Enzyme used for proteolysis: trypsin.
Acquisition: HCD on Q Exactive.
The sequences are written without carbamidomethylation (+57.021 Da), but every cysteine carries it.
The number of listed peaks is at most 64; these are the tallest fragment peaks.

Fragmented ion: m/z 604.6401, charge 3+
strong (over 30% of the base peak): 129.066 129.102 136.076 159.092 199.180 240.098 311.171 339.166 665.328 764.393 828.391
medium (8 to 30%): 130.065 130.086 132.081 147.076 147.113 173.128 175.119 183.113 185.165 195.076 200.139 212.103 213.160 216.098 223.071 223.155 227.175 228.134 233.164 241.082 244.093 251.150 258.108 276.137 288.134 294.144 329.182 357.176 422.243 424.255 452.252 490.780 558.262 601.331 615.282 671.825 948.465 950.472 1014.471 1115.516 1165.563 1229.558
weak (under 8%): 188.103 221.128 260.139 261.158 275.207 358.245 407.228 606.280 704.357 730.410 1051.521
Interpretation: EQVIINTWYGGEM(+15.99)KK
ID confidence: moderate, 70%
Competing matches: EQVILNTWYGGEM(+15.99)KK, very weak, 30%
The I/L forms fit the peaks equally well.
Measured neutral mass: 1810.898 Da
Explained peaks, assuming the first:
y1: 147.11
y2: 275.21
y3: 422.24
y6: 665.33
y7: 828.39
y8: 1014.47
y9: 1115.52
y9 2+: 558.26
y10: 1229.56
y10 2+: 615.28
y11 2+: 671.83
b2: 258.11
b3: 357.18
y1-H2O: 129.10
y1-NH3: 130.09
y3-CH4SO: 358.25
y6-CH4SO: 601.33
y7-CH4SO: 764.39
y8-CH4SO: 950.47
y9-CH4SO: 1051.52
y10-CH4SO: 1165.56
y10-H2O 2+: 606.28
b2-H2O: 240.10
b2-NH3: 241.08
b3-H2O: 339.17
b4-H2O: 452.25
a3: 329.18
internal-VI-CO: 185.17
internal-NT-CO: 188.10
internal-II-CO: 199.18
internal-QV-CO: 200.14
internal-VI: 213.16
internal-NT: 216.10
internal-II: 227.18
internal-QV: 228.13
internal-GGE: 244.09
internal-TW-CO: 260.14
internal-M(+15.99)K: 276.14
internal-TW: 288.13
imm Y: 136.08
imm W: 159.09